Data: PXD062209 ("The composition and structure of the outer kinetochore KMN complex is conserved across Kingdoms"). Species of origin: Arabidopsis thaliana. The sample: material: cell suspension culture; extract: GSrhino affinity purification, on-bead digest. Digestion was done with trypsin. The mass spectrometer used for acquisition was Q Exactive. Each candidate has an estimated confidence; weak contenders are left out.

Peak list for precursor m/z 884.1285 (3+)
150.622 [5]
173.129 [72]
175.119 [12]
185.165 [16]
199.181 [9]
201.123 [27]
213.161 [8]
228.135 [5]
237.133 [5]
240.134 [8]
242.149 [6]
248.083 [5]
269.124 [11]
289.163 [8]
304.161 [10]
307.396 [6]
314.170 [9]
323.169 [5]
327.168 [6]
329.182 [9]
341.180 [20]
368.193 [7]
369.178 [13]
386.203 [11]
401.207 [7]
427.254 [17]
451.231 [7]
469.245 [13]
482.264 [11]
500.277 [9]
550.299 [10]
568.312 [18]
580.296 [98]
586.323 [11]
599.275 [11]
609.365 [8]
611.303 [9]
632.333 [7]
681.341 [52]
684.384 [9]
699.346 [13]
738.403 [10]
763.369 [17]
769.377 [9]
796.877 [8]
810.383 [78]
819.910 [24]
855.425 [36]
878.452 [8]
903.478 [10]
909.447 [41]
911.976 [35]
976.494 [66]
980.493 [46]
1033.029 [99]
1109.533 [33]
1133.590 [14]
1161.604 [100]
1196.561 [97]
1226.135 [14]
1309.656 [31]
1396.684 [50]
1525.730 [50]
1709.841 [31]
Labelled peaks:
ion	m/z
y1 +R	175.119
y2 +N	289.163
y5 +PGH	580.296
y6 +T	681.341
y6^2+	341.180
y7 +E	810.383
y8 +V	909.447
y9 +A	980.493
y10 +E	1109.533
y11 +S	1196.561
y12 +I	1309.656
y13 +S	1396.684
y14 +E	1525.730
y14^2+	763.369
y15^2+ +I	819.910
y16 +A	1709.841
y16^2+	855.425
y17^2+ +I	911.976
y18^2+ +E	976.494
y19^2+ +L	1033.029
y22^2+ +GTV	1161.604
b2 +SL	201.123
b3 +Q	329.182
b4 +G	386.203
b6 +TV	586.323
b4-H2O	368.193
b4-NH3	369.178
b5-H2O	469.245
b6-H2O	568.312
a2	173.129
prec-NH3^3+	878.452
internal-VL-CO	185.165
internal-VL	213.161
internal-LQ	242.149
internal-EIA	314.170
internal-AIES	401.207
internal-LEIA	427.254
Sequences that fit:
1. SLQGTVLEIAIESISEAVETPGHNR, near certain, 99%
PTMs: none | Elemental formula: C113H188N32O41 | Calculated mass: 2649.3610 Da | Error: +1.0 ppm | Explained intensity: 84% | Backbone bonds with an ion: 20 of 24 | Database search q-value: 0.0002 | Precursor neutral mass: 2649.364 Da | Order taken from the database: S1-L2, T5-V6, P21-H23